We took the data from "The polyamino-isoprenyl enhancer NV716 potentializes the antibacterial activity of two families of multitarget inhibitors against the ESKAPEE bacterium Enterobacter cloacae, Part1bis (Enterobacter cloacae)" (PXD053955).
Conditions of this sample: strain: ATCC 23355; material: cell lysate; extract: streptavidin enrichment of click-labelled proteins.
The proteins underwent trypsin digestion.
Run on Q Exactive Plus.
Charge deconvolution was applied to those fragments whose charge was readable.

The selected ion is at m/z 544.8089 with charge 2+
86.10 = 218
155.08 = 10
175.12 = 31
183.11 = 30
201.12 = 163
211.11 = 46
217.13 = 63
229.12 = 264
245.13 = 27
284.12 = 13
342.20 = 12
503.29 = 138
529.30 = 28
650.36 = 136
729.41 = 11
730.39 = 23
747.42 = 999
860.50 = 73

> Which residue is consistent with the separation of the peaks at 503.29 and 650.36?
Gap of 147.07 observed, consistent with residue mass 147.07 for phenylalanine (F).

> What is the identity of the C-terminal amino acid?
R, that is, arginine.

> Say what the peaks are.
[(86.10, "immonium L/I"), (175.12, "y1"), (201.12, "a2"), (211.11, "b2-H2O"), (217.13, "PF-CO internal"), (229.12, "b2"), (245.13, "PF internal"), (342.20, "b3"), (503.29, "y5"), (650.36, "y6"), (729.41, "y7-H2O"), (730.39, "y7-NH3"), (747.42, "y7"), (860.50, "y8")]

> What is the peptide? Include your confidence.
EVIPFGSALR (99%)

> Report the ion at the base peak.
mz=747.42; ion=y7; description=the last 7 residues (PFGSALR), charge 1+

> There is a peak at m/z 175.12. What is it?
For m/z 175.12, the assignment is y1: the last residue (R), charge 1+.

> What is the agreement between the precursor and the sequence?
With a calculated m/z of 544.8086, the error comes to +0.6 ppm.

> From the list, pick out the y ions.
y1, y5, y6, y7 and y8.